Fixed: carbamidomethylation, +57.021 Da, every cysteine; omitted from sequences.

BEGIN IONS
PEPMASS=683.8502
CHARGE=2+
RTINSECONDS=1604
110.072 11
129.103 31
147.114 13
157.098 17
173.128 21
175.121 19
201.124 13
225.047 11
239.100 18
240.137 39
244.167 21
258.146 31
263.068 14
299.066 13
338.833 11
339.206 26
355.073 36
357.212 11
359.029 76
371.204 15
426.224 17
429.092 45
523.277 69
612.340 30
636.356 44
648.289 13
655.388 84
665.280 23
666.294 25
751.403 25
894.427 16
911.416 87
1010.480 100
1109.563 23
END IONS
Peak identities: 175.121: y1 +R, 426.224: y3 +HN, 523.277: y4 +P, 636.356: y5 +L, 911.416: y7 +CD, 1010.480: y8 +V, 1109.563: y9 +V, 157.098: b2 +GV, 258.146: b3 +T, 357.212: b4 +V, 240.137: b3-H2O, 339.206: b4-H2O, 129.103: a2, 173.128: int. VT-CO, 201.124: int. VT, 110.072: imm. H
Rank 1: GVTVVCDLPHNR
Certainty: confident
Mods: only the fixed ones; Theoretical neutral mass: 1365.6823 Da; Precursor mass error: +2.6 ppm; Explained intensity: 53%

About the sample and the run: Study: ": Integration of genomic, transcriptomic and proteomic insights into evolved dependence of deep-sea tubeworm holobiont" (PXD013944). Conditions of this sample: organism: Paraescarpia echinospica with endosymbiont; material: trophosome; setting: deep-sea cold seep. Enzyme: trypsin. Data acquired on LTQ Orbitrap.